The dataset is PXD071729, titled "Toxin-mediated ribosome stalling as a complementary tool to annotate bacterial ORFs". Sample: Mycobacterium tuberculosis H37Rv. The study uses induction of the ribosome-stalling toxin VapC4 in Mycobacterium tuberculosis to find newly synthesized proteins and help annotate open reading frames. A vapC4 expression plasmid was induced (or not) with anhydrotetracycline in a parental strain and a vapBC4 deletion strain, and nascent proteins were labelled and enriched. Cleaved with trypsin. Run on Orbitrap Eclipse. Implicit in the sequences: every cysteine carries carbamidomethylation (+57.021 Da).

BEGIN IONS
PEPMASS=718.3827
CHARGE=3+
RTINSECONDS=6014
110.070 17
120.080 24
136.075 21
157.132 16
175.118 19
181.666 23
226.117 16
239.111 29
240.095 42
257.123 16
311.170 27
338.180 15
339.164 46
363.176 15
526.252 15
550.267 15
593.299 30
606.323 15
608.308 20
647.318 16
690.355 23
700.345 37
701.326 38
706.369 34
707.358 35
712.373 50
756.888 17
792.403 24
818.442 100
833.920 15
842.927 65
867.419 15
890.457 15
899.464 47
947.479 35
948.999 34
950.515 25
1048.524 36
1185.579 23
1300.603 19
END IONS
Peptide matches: {"QQVLTAVLDHTEPLSFAAGR": "99%"}
PTMs: none | Molecular formula: C95H153N27O30 | Calculated monoisotopic mass: 2152.1277 Da | Bonds covered: 14 of 19 | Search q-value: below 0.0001 | Protein: Possible conserved membrane protein (Rv0412c, P96258) | Position in protein: 62-81 | Species: Mycobacterium tuberculosis | Precursor neutral mass: 2152.126 Da | Residues whose order the peaks leave open: P13-L14, S15-F16, A17-G19
Labelled peaks: 175.118 -> y1, 608.308 -> y6, 818.442 -> y8, 947.479 -> y9, 1048.524 -> y10, 1185.579 -> y11, 593.299 -> y11 2+, 1300.603 -> y12, 707.358 -> y13 2+, 756.888 -> y14 2+, 792.403 -> y15 2+, 842.927 -> y16 2+, 899.464 -> y17 2+, 948.999 -> y18 2+, 257.123 -> b2, 890.457 -> b16 2+, 833.920 -> y16-H2O 2+, 239.111 -> b2-H2O, 240.095 -> b2-NH3, 338.180 -> b3-H2O, 339.164 -> b3-NH3, 950.515 -> b9-H2O, 712.373 -> p-H2O 3+, 110.070 -> H immonium, 120.080 -> F immonium